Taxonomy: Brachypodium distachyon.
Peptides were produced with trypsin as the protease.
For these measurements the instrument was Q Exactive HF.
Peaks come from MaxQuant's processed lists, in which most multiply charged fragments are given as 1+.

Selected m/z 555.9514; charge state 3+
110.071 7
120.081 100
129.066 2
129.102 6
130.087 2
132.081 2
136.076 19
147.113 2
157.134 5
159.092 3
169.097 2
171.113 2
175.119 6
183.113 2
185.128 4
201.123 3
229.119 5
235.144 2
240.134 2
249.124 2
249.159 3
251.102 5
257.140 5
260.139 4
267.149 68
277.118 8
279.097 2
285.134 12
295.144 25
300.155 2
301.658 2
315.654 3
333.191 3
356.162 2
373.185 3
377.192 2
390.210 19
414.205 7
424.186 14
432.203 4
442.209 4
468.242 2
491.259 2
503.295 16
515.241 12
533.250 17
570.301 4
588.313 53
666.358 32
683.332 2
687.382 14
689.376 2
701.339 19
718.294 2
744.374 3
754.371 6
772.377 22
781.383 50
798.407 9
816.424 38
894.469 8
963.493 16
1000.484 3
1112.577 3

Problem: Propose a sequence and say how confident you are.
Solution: HFFTPAAIDYLNTR
Estimated confidence: secure, 99%
Could also be: none in contention

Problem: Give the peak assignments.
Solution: 110.071 immonium H; 120.081 immonium F; 136.076 immonium Y; 157.134 int(AI-CO); 169.097 int(PA); 175.119 y1; 185.128 int(AI); 201.123 int(ID-CO); 229.119 int(ID); 240.134 int(PAA); 249.124 int(FT); 251.102 int(DY-CO); 257.140 a2; 267.149 int(FF-CO); 279.097 int(DY); 285.134 b2; 295.144 int(FF); 300.155 int(AID); 315.654 b5++; 373.185 y3-NH3; 390.210 y3; 432.203 b3; 468.242 int(PAAID); 503.295 y4; 515.241 b4-H2O; 533.250 b4; 666.358 y5; 683.332 b6-H2O; 701.339 b6; 754.371 b7-H2O; 772.377 b7; 781.383 y6; 894.469 y7; 1000.484 b9

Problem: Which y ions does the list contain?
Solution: y1, y3, y4, y5, y6 and y7.

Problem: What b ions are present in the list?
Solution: b2, b3, b4, b5, b6, b7 and b9.

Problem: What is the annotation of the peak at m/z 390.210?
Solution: The identity of the m/z 390.210 peak is y3: the last 3 residues (NTR), charge 1+.